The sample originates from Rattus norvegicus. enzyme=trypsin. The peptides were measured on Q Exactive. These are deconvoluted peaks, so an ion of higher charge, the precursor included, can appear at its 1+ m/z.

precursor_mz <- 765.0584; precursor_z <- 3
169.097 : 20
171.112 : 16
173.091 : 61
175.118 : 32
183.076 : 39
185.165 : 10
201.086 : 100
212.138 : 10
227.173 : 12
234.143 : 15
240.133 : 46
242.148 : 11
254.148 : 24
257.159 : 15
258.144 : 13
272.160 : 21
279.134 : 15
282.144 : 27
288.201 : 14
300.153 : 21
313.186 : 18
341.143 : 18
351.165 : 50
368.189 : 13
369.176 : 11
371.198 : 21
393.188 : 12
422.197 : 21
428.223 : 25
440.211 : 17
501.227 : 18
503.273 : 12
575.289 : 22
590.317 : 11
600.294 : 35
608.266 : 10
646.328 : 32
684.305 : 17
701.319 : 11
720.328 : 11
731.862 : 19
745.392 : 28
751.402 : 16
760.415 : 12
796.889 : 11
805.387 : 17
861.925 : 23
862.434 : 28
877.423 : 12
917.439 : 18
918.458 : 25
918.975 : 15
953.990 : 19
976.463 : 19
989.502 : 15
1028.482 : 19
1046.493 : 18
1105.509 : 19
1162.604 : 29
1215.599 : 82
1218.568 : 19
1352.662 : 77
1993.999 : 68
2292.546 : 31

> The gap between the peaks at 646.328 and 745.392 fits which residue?
Observed difference: 99.064. Matching residue: valine (V). Residue mass: 99.068.

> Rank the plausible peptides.
EAVSALLEQHGLQGDVAFGHSK [confident, 99%]

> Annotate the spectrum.
234.143 (y(2)), 371.198 (y(3)), 428.223 (y(4)), 575.289 (y(5)), 646.328 (y(6)), 745.392 (y(7)), 917.439 (y(9)), 1215.599 (y(12)), 1352.662 (y(13)), 805.387 (y(15)²⁺), 861.925 (y(16)²⁺), 918.458 (y(17)²⁺), 953.990 (y(18)²⁺), 1993.999 (y(19)), 201.086 (b(2)), 300.153 (b(3)), 422.197 (y(8)-NH3²⁺), 1028.482 (y(10)-NH3), 731.862 (y(14)-H2O²⁺), 183.076 (b(2)-H2O), 282.144 (b(3)-H2O), 369.176 (b(4)-H2O), 440.211 (b(5)-H2O), 173.091 (a(2)), 272.160 (a(3)), 171.112 (int AV), 227.173 (int LL), 240.133 (int AVS-H2O), 242.148 (int LQ), 258.144 (int AVS), 862.434 (y(16)²⁺ 13C)